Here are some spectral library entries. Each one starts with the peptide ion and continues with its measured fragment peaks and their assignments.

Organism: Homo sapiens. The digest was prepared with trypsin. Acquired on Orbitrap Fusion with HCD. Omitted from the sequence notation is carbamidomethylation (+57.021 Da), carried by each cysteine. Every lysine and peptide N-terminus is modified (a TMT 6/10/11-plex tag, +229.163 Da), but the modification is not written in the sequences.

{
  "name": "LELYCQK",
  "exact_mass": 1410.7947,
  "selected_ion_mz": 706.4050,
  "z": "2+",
  "data": [[102.055, 29, "immonium E"], [149.539, 40], [149.545, 93], [149.553, 72], [149.559, 51], [149.566, 29], [155.126, 30], [173.150, 58], [173.458, 82], [175.119, 31], [175.156, 31], [176.159, 49], [186.153, 38], [188.160, 47], [229.167, 40], [230.170, 1000, "cleaved tag"], [248.181, 62], [272.171, 78], [315.259, 218, "a1"], [319.694, 46], [330.269, 32], [343.254, 391, "b1"], [369.229, 35], [376.276, 355, "y1"], [444.302, 102, "a2"], [456.339, 48], [460.282, 35], [471.316, 59], [472.297, 472, "b2"], [475.346, 42], [489.360, 83], [493.824, 29], [504.335, 162, "y2"], [507.821, 60], [535.309, 30], [557.388, 58, "a3"], [564.362, 34], [570.382, 88], [585.381, 272, "b3"], [599.372, 147], [603.403, 32], [628.393, 47], [653.324, 29], [660.900, 34], [664.366, 307, "y3"], [670.447, 45], [674.883, 39], [675.369, 30], [683.897, 30], [684.412, 46], [684.747, 37], [692.915, 76], [695.100, 39], [695.433, 34], [695.763, 29], [697.396, 63, "precursor-H2O^2+"], [697.892, 132, "precursor-NH3^2+"], [698.445, 258], [699.425, 72], [700.772, 101], [701.108, 79], [701.442, 87], [701.934, 33], [710.911, 29], [715.456, 349], [716.492, 34], [717.844, 31], [720.450, 48, "a4"], [748.446, 203, "b4"], [762.367, 29], [813.465, 64], [814.535, 48], [827.430, 347, "y4"], [846.389, 110], [880.483, 57, "a5"], [888.525, 62], [888.858, 125], [889.192, 88], [908.478, 109, "b5"], [924.540, 40], [940.513, 265, "y5"], [942.589, 32], [972.088, 29], [973.585, 30], [981.566, 29], [1006.488, 37], [1036.535, 86, "b6"], [1037.515, 44], [1054.545, 100], [1069.557, 297, "y6"], [1070.545, 146], [1081.505, 70], [1182.639, 161], [1183.627, 104], [1236.661, 40], [1237.651, 47], [1239.663, 57], [1253.679, 248], [1254.671, 509], [1257.683, 736]]
}
Probability correct: 0.99

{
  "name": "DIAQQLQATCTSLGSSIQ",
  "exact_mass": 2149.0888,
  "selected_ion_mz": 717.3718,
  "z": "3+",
  "data": [[101.071, 194, "immonium Q"], [110.071, 180], [120.081, 334], [133.043, 98, "immonium C(cam)"], [136.076, 484], [147.076, 641, "y1"], [173.454, 313], [173.464, 194], [175.119, 173], [183.149, 96], [186.087, 119], [230.170, 622, "cleaved tag"], [242.150, 109, "y2-H2O"], [248.181, 184], [257.124, 113], [260.160, 145, "y2"], [329.192, 138], [354.702, 179], [376.275, 1000], [393.218, 148], [416.742, 205], [449.763, 168], [452.261, 135], [458.281, 195, "b2"], [473.329, 435], [475.343, 114], [480.772, 101], [489.360, 555], [490.281, 102], [506.317, 117], [513.794, 98], [529.318, 515, "b3"], [539.813, 148], [549.311, 164], [581.376, 90], [586.339, 110], [593.351, 158], [596.359, 143], [599.836, 123], [601.345, 96], [617.419, 175], [638.408, 305], [642.377, 101], [657.377, 470, "b4"], [668.419, 90], [677.387, 137], [678.393, 145], [684.914, 94], [699.496, 123], [704.707, 131], [705.377, 100], [706.436, 303], [707.436, 337], [708.340, 96], [712.634, 167], [712.884, 116], [722.383, 101], [733.409, 681], [742.417, 91], [742.919, 101], [743.048, 308], [743.380, 468], [753.426, 96], [754.436, 102], [785.436, 745, "b5"], [798.423, 102], [804.484, 170], [805.396, 325], [805.470, 92], [806.473, 159], [819.520, 338], [824.447, 101], [825.450, 119], [831.480, 153], [832.478, 791], [833.493, 349], [841.492, 98], [869.459, 137], [872.489, 170], [879.467, 105], [880.458, 293], [898.525, 465, "b6"], [902.807, 118], [903.140, 726], [916.531, 105], [932.497, 95], [934.543, 511], [941.983, 109], [942.480, 142], [960.538, 204], [979.521, 103], [993.536, 124], [1023.513, 95], [1026.580, 336, "b7"], [1047.619, 91], [1088.594, 439], [1097.616, 213, "b8"], [1198.663, 163, "b9"], [1201.671, 118], [1275.638, 117]]
}
Probability correct: 0.99